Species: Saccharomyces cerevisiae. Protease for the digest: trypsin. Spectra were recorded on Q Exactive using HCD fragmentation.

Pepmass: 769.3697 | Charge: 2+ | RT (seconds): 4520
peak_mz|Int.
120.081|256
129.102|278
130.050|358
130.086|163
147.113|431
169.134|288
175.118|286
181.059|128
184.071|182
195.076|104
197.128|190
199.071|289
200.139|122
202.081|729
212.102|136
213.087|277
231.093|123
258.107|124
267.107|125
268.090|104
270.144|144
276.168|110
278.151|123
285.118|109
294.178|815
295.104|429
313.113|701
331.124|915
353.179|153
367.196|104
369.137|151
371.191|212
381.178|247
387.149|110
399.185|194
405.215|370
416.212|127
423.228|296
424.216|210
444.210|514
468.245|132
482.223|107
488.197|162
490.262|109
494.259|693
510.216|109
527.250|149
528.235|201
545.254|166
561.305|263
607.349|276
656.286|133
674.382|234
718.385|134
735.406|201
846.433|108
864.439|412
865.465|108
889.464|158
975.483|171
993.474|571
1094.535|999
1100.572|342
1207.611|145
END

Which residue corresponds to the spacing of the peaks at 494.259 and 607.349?
It works out to 113.090, which fits leucine or isoleucine (L/I) (residue mass 113.084).

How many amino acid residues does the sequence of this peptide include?
13 residues long.

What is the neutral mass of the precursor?
The expression (m/z − 1.00728) × 2 evaluates to 1536.725 Da.

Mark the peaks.
- y_1 +K, 147.11
- y_2 +F, 294.18
- y_3 +E, 423.23
- y_4 +A, 494.26
- y_5 +I, 607.35
- y_6 +Q, 735.41
- y_7 +E, 864.44
- y_8 +E, 993.47
- y_9 +T, 1094.54
- y_10 +L, 1207.61
- b_1 +(+42.01)-S, 130.05
- b_3 +SN, 331.12
- b_4 +L, 444.21
- b_5 +T, 545.25
- y_1-H2O, 129.10
- y_1-NH3, 130.09
- y_2-H2O, 276.17
- y_3-H2O, 405.22
- y_6-NH3, 718.39
- y_7-H2O, 846.43
- y_7-NH3++, 424.22
- y_8-H2O, 975.48
- b_2-H2O, 199.07
- b_3-H2O, 313.11
- b_5-H2O, 527.25
- b_5-NH3, 528.24
- b_6-H2O, 656.29
- a_4, 416.21
- internal SN-H2O, 184.07
- internal SN, 202.08
- internal EQ, 258.11
- internal EQI-H2O, 353.18
- internal EEQ-H2O, 369.14
- internal EQI, 371.19
- internal EEQ, 387.15
- internal TEEQ, 488.20
- Imm-F, 120.08

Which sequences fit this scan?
{"(+42.01)-SSNLTEEQIAEFK": 0.99}

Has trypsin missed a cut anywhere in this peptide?
Zero.

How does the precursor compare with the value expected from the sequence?
Referenced to the computed m/z of 769.3727, the error is -3.8 ppm.